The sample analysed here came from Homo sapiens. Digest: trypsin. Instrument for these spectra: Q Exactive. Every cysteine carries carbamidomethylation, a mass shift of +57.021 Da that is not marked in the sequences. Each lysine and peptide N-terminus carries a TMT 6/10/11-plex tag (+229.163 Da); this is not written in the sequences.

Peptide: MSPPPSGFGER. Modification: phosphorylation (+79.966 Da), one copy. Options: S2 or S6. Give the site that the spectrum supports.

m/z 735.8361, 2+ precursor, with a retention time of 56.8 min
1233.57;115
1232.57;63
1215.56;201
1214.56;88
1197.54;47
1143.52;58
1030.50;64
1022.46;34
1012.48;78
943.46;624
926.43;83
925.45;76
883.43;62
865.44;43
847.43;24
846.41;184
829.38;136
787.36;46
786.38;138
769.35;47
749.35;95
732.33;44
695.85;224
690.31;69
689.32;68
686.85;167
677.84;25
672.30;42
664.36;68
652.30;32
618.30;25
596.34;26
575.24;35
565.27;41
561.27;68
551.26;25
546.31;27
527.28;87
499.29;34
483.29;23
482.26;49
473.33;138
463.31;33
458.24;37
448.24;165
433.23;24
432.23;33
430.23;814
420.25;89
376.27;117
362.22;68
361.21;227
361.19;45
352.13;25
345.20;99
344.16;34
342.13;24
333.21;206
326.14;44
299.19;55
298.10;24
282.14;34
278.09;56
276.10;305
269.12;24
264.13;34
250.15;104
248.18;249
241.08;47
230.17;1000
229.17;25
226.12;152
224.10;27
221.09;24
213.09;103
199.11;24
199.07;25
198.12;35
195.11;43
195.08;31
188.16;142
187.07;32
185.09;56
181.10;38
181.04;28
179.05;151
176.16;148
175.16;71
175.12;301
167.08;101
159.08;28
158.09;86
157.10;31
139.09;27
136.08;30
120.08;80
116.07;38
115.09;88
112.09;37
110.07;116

S2 fits y_7 at 749.35, y_8 at 846.41 and y_9 at 943.46; the alternative, S6, fails to. The modified residue is S2: MS[Phospho]PPPSGFGER.

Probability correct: 99%
Annotation:
112.09: imm. R-NH3
120.08: imm. F
158.09: y_1-NH3
175.12: y_1
230.17: whole tag
264.13: int PPS-H2O
282.14: int PPS
333.21: a_1
344.16: y_3-NH3
361.19: y_3
361.21: b_1
430.23: b_2-H3PO4
527.28: b_3-H3PO4
565.27: y_5
575.24: int PSGFGE
652.30: y_6
686.85: prec-H3PO4²⁺
732.33: y_7-NH3
749.35: y_7
829.38: y_8-NH3
846.41: y_8
865.44: b_7-H3PO4
925.45: y_9-H2O
926.43: y_9-NH3
943.46: y_9
1012.48: y_10-H3PO4